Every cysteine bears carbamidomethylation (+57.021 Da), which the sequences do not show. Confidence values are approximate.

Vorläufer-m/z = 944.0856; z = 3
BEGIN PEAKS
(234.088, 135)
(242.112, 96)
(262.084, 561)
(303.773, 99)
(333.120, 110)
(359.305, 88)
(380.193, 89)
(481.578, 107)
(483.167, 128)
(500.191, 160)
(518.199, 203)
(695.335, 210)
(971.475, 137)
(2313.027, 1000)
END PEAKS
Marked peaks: [(234.088, "a2"), (262.084, "b2"), (333.120, "b3"), (500.191, "b5-H2O"), (518.199, "b5"), (695.335, "y6"), (971.475, "y8"), (2313.027, "y20")]
Putative IDs:
1. TCANAPTTNNTHDLCTSYLSTCTVK	possible

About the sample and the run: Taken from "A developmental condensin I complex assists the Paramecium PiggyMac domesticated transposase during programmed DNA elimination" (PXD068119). The sample derives from Paramecium tetraurelia. Proteolysis: trypsin. Analysis was carried out on timsTOF Pro 2.